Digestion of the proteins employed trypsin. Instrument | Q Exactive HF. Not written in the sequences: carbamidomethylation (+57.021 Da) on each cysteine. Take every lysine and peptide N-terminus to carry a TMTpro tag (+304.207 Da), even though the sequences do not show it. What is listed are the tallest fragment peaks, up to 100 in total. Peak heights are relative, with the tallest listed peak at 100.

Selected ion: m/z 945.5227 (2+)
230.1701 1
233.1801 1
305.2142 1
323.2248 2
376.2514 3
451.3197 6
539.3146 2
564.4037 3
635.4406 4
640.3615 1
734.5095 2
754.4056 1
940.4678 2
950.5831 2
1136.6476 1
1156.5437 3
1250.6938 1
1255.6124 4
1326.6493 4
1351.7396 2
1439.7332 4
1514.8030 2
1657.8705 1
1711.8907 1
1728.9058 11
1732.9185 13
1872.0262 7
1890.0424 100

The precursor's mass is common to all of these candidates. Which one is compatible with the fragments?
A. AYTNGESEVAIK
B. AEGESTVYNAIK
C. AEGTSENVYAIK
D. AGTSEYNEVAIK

Candidate A, AYTNGESEVAIK. Matched b and y ions stand at 18 for A, 8 for B, 8 for C and 10 for D.

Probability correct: 99%
What each peak is:
- cleaved tag, 305.2142
- b1, 376.2514
- y1, 451.3197
- b2, 539.3146
- y2, 564.4037
- y3, 635.4406
- b3, 640.3615
- y4, 734.5095
- b4, 754.4056
- b6, 940.4678
- y6, 950.5831
- y8, 1136.6476
- b8, 1156.5437
- y9, 1250.6938
- b9, 1255.6124
- b10, 1326.6493
- y10, 1351.7396
- b11, 1439.7332
- y11, 1514.8030
- p, 1890.0424